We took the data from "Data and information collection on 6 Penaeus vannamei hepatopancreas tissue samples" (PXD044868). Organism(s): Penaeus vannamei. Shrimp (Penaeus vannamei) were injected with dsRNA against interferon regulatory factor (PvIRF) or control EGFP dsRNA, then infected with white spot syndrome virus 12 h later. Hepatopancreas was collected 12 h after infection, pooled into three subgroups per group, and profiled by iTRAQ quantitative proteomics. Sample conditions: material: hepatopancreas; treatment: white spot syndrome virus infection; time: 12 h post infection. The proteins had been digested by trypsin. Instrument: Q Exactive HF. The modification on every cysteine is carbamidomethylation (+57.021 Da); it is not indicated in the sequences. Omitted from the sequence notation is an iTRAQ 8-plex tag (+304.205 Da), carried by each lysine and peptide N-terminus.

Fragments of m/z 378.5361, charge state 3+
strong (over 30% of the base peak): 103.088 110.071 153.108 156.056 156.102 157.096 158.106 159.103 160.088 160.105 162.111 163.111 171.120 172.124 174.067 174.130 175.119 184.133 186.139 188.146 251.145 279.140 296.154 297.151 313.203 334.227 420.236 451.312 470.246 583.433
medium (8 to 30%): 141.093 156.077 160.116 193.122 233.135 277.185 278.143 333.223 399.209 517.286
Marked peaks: 110.07 imm(H) | 175.12 y1 | 399.21 y3 | 420.24 b1 | 470.25 y4 | 517.29 b2
First choice: DPFASHR (confident)
Formula: C43[13C]7H76N15[15N]O14
Calculated monoisotopic mass: 1132.5932 Da
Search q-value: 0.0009
Protein match: Serine/threonine-protein phosphatase 2A regulatory subunit B'' subunit alpha (C7M84_019172, A0A423SFL6)
Residues: 351-357
Species: Penaeus vannamei
Neutral mass: 1132.586 Da
Order taken from the database: S5-H6